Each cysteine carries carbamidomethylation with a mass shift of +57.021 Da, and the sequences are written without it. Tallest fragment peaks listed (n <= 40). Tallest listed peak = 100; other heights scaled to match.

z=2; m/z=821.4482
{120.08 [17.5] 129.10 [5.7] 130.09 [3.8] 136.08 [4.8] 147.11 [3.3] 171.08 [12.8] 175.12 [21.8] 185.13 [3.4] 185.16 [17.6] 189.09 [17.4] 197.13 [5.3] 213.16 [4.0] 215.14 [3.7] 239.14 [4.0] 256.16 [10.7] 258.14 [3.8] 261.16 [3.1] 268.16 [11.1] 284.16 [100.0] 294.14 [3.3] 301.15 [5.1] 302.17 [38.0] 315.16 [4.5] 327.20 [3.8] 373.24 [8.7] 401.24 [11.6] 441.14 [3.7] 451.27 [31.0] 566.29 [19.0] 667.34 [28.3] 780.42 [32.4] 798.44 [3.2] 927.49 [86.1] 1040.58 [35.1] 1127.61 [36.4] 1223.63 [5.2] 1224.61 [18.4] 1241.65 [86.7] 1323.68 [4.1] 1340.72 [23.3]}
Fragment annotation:
- 175.12: y(1)+
- 451.27: y(3)+
- 566.29: y(4)+
- 667.34: y(5)+
- 780.42: y(6)+
- 927.49: y(7)+
- 1040.58: y(8)+
- 1127.61: y(9)+
- 1241.65: y(10)+
- 1340.72: y(11)+
- 189.09: b(2)+
- 302.17: b(3)+
- 401.24: b(4)+
- 1223.63: y(10)-H2O+
- 171.08: b(2)-H2O+
- 284.16: b(3)-H2O+
- 373.24: a(4)+
- 185.16: LV-CO internal
- 197.13: TL-H2O internal
- 213.16: LV internal
- 215.14: TL internal
- 301.15: VNS internal
- 315.16: NSL internal
- 327.20: LVN internal
- 120.08: F immonium
- 136.08: Y immonium
ID: STLVNSLFLTDLYR
Match confidence: confident
Modified residues: none | Calculated mass: 1640.8774 Da | Error: +2.7 ppm | Matched intensity: 89% | Source protein: Septin-4 (Septin4, P28661) | Position in protein: 158-171 | Organism: Mus musculus | Observed mass: 1640.882 Da | Residues whose order the peaks leave open: S1-T2, L12-Y13

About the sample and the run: Source species: Mus musculus. Experimental condition: material: whole brain lysate immunoprecipitate; treatment: anti-Gαo IP, GTPγS; dose: 100 µM nucleotide; extract: gel plug in-gel tryptic digest. Protease: trypsin. Acquisition was done on Q Exactive Plus.